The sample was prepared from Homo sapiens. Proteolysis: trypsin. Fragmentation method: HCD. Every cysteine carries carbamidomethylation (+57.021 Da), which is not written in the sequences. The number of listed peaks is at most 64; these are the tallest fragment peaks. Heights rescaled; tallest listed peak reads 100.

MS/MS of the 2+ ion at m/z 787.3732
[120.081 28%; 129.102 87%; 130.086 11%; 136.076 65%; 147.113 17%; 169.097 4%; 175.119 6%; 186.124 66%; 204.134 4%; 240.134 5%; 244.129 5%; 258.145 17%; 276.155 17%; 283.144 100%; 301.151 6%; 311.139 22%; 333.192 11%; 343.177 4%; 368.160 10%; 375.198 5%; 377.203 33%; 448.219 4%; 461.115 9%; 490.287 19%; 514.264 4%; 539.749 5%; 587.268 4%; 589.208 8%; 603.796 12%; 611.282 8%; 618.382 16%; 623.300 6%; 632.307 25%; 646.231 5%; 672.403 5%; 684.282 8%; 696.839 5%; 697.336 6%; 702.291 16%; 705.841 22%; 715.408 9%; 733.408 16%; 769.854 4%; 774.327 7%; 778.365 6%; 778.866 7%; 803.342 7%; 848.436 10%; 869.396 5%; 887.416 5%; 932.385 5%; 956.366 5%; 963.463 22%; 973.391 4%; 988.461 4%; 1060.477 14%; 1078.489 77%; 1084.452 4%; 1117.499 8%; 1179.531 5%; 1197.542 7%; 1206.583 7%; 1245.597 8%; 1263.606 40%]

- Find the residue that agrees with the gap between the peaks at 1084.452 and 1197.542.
  The gap comes to 113.090. The residue that fits is leucine or isoleucine (L/I), residue mass 113.084.

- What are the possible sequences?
  YFGKN[Deamidated]DDDKLTEK (almost certain, 99%)

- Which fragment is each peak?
  147.113 → y1+
276.155 → y2+
377.203 → y3+
490.287 → y4+
618.382 → y5+
733.408 → y6+
848.436 → y7+
963.463 → y8+
1078.489 → y9+
539.749 → y9++
1206.583 → y10+
603.796 → y10++
1263.606 → y11+
632.307 → y11++
705.841 → y12++
311.139 → b2+
368.160 → b3+
611.282 → b5+
956.366 → b8+
1084.452 → b9+
1197.542 → b10+
129.102 → y1-H2O+
130.086 → y1-NH3+
258.145 → y2-H2O+
1060.477 → y9-H2O+
1245.597 → y11-H2O+
623.300 → y11-H2O++
696.839 → y12-H2O++
1179.531 → b10-H2O+
283.144 → a2+
778.365 → prec-H2O++
778.866 → prec-NH3++
186.124 → GK internal
244.129 → KN[Deamidated] internal
301.151 → GKN[Deamidated] internal
333.192 → FGK internal
448.219 → FGKN[Deamidated] internal
461.115 → N[Deamidated]DDD internal
120.081 → Imm-F
136.076 → Imm-Y
697.336 → y12-H2O++ M+1

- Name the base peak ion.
  The ion observed at m/z 283.144 is a2+. It represents the first 2 residues (YF), charge 1+, minus CO.

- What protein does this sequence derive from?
  Recoverin (RCVRN, P35243), residues 158 to 170.

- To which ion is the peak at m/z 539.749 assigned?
  The identity of the m/z 539.749 peak is y9++: the last 9 residues (NDDDKLTEK), charge 2+.

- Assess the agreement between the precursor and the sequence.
  The theoretical m/z is 787.3727, which gives an error of +0.7 ppm.